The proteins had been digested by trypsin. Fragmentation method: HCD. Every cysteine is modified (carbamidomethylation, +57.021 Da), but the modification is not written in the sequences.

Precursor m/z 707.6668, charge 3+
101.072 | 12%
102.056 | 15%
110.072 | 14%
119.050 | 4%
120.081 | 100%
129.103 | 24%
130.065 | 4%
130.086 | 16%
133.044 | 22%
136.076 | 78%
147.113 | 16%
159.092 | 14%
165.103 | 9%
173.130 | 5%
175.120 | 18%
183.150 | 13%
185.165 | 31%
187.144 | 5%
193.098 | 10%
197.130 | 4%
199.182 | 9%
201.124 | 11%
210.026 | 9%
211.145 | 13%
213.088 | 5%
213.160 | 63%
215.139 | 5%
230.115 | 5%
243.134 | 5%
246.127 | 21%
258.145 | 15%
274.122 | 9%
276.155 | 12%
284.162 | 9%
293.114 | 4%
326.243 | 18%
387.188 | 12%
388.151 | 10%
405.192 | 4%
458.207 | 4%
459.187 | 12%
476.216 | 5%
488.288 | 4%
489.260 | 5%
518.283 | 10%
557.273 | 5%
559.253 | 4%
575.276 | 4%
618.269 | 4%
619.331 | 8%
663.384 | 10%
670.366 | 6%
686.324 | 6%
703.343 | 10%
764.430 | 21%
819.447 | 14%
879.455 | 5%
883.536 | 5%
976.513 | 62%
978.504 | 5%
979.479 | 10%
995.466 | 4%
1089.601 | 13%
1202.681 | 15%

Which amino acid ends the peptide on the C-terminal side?
Lysine [K].

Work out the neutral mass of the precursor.
From (m/z − 1.00728) × 3 we get 2119.979 Da.

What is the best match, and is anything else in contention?
QEFAVAGYEFCISTLEEK
Est. probability: 99%

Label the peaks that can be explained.
a1+ at 101.072; immonium E at 102.056; immonium F at 120.081; y1-H2O+ at 129.103; y1-NH3+ at 130.086; immonium C(cam) at 133.044; immonium Y at 136.076; y1+ at 147.113; int(IS-CO) at 173.130; int(TL-CO) at 187.144; int(TL-H2O) at 197.130; int(IS) at 201.124; int(TL) at 215.139; a2+ at 230.115; int(LE) at 243.134; int(CI-CO) at 246.127; y2-H2O+ at 258.145; int(CI) at 274.122; y2+ at 276.155; int(YE) at 293.114; y3-H2O+ at 387.188; b3-NH3+ at 388.151; b4-H2O+ at 458.207; b4-NH3+ at 459.187; b4+ at 476.216; y4+ at 518.283; b5-H2O+ at 557.273; y5+ at 619.331; b7+ at 703.343; y7+ at 819.447; y8+ at 979.479

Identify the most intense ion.
m/z 120.081 is immonium F: the immonium ion of phenylalanine.

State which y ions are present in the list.
y1, y2, y4, y5, y7 and y8.